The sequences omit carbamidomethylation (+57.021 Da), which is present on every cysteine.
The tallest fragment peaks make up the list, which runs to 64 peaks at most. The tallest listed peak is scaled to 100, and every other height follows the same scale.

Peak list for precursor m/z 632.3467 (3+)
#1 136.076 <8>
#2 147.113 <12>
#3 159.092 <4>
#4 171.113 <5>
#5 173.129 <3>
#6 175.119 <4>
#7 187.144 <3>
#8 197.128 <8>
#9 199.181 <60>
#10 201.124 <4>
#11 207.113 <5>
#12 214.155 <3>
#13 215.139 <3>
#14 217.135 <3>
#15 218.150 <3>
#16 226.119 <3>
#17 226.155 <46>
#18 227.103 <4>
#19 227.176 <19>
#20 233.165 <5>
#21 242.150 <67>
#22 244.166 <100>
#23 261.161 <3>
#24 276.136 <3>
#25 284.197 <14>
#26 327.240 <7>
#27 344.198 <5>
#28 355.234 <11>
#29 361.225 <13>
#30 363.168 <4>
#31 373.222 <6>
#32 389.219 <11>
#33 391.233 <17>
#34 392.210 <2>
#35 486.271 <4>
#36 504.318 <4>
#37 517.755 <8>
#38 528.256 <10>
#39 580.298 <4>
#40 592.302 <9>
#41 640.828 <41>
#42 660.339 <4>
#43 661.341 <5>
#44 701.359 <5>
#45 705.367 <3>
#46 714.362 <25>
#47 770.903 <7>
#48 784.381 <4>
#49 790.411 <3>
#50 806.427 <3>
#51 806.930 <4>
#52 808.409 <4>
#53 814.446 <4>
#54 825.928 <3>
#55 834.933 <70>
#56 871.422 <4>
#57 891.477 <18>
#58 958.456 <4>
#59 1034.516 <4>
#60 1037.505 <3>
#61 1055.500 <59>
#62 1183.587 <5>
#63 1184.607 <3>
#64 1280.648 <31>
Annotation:
- y17^2+, 834.933
- internal LGA, 242.150
- a2, 199.181
- y11, 1055.500
- internal PK, 226.155
- y13^2+, 640.828
- y13, 1280.648
- y14^2+, 714.362
- b2, 227.176
- y18^2+, 891.477
- b3, 284.197
- y1, 147.113
- internal GALF, 389.219
- b4, 355.234
- y11^2+, 528.256
- y12^2+, 592.302
- y15^2+, 770.903
- a4, 327.240
- internal FPK, 373.222
- internal LF-CO, 233.165
- internal LG, 171.113
- y12, 1183.587
- y10, 958.456
- y9, 871.422
- y8, 784.381
- y16^2+ iso1, 806.930
- y6, 580.298
- y16^2+, 806.427
- y17-H2O^2+, 825.928
- internal LF, 261.161
- y4, 392.210
Best match: ILGALFPKPSSGFTSSTGK - 0.99
Formula: C87H139N21O26 | Mass error: -0.9 ppm | Share of listed intensity explained: 69% | Bonds covered: 14 of 18 | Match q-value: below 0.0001 | Measured neutral mass: 1894.018 Da | Order not shown by the fragments: G12-F13, T14-S15, S16-G18

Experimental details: The biological source of the sample is Methylocystis hydrogenophila. Proteolysis was carried out with trypsin. Instrument = Q Exactive.